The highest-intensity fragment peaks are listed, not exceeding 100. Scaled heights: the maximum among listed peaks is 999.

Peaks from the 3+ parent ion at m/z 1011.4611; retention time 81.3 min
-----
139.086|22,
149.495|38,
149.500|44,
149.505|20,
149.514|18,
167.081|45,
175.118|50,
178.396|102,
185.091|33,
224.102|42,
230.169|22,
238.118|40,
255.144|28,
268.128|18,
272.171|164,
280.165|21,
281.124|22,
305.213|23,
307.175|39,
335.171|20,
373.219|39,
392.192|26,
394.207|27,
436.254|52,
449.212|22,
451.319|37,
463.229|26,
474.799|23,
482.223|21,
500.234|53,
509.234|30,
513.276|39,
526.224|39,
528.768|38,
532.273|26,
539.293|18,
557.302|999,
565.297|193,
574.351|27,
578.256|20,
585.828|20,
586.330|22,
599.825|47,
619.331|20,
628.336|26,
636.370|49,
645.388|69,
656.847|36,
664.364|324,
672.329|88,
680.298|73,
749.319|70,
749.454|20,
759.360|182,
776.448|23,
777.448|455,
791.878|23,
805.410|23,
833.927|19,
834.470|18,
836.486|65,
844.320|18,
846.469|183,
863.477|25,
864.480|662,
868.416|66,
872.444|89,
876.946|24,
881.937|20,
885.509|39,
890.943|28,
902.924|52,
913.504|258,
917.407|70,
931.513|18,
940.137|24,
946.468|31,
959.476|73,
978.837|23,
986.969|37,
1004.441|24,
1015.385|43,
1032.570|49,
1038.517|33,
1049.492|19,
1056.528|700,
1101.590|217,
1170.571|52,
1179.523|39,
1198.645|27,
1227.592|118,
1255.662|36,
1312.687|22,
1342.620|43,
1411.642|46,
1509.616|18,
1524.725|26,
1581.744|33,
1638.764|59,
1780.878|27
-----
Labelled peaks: 167.08 (internal SP-H2O) | 175.12 (y1) | 185.09 (internal SP) | 255.14 (y2-NH3) | 272.17 (y2) | 305.21 (tag ion) | 373.22 (y3) | 436.25 (b1) | 500.23 (internal PSLSD) | 528.77 (y10++) | 539.29 (y5-H2O) | 557.30 (y5) | 565.30 (b2) | 636.37 (a3) | 664.36 (b3) | 672.33 (y6) | 749.45 (a4) | 759.36 (y7) | 777.45 (b4) | 836.49 (a5) | 846.47 (b5-H2O) | 864.48 (b5) | 868.42 (y18-H3PO4++) | 872.44 (y8) | 917.41 (y18++) | 959.48 (y9) | 1032.57 (b7) | 1038.52 (y10-H2O) | 1056.53 (y10) | 1101.59 (b8-H3PO4) | 1170.57 (y11) | 1198.65 (b9-H3PO4) | 1227.59 (y12) | 1255.66 (b10-H3PO4) | 1312.69 (b11-H3PO4) | 1342.62 (y13) | 1411.64 (y14-H3PO4) | 1509.62 (y14) | 1524.73 (y15-H3PO4) | 1581.74 (y16-H3PO4) | 1638.76 (y17-H3PO4)
Candidates:
1) [+304.2071]-MEVLSPAS[+79.9663]PGGLS[+79.9663]DGNPSLSDPSTPR | 99%
Elemental formula: C115[13C]7H201N31[15N]2O50P2S
Precursor mass error: +1.4 ppm
Backbone bonds with an ion: 20 of 25
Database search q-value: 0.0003
From protein: Myb/SANT-like DNA-binding domain-containing protein 2 (MSANTD2, Q6P1R3)
Location: 20-45
Precursor neutral mass: 3031.361 Da

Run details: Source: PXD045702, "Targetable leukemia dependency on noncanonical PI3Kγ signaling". The sample comes from Homo sapiens. The sample: extract: phosphopeptide enrichment (Fe-NTA). The digestion used trypsin. The instrument was Orbitrap Fusion Lumos, and the fragmentation method was HCD.